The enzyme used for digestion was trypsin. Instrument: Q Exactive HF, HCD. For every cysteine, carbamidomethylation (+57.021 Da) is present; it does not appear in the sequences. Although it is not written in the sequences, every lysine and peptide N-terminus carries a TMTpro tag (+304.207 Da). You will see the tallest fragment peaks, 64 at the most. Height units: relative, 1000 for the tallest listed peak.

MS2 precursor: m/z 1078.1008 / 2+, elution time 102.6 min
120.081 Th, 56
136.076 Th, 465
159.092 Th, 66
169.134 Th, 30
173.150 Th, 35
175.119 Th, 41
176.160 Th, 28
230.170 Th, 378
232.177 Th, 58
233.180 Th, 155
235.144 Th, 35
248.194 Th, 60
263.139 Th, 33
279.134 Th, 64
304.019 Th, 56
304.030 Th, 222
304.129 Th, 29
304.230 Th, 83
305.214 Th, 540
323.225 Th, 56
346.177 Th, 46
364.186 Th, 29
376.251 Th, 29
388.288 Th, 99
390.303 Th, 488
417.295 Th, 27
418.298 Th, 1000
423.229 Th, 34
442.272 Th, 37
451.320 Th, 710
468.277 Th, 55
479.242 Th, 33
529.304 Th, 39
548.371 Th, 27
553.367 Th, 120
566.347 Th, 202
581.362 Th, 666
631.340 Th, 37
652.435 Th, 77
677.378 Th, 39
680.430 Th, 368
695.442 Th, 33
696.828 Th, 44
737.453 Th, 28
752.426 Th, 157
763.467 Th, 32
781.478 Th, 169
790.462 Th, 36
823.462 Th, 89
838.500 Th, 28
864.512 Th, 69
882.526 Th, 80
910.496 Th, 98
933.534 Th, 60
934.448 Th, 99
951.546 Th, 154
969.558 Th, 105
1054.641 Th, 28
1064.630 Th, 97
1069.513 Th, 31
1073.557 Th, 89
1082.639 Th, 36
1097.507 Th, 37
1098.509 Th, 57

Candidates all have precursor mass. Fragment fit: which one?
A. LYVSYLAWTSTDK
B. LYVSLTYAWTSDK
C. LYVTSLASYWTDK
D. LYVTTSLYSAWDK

D (LYVTTSLYSAWDK). Matching the b and y ions to the spectrum gives 5 for A, 5 for B, 6 for C and 13 for D.

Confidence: confident
Peak identities:
mz,ion
136.076,Imm-Y
159.092,Imm-W
235.144,internal YV-CO
263.139,internal YV
305.214,intact tag
346.177,internal YVT-H2O
364.186,internal YVT
390.303,a1
418.298,b1
451.320,y1
553.367,a2
566.347,y2
581.362,b2
652.435,a3
680.430,b3
752.426,y3
763.467,b4-H2O
781.478,b4
823.462,y4
864.512,b5-H2O
882.526,b5
910.496,y5
951.546,b6-H2O
969.558,b6
1054.641,a7
1064.630,b7-H2O
1073.557,y6
1082.639,b7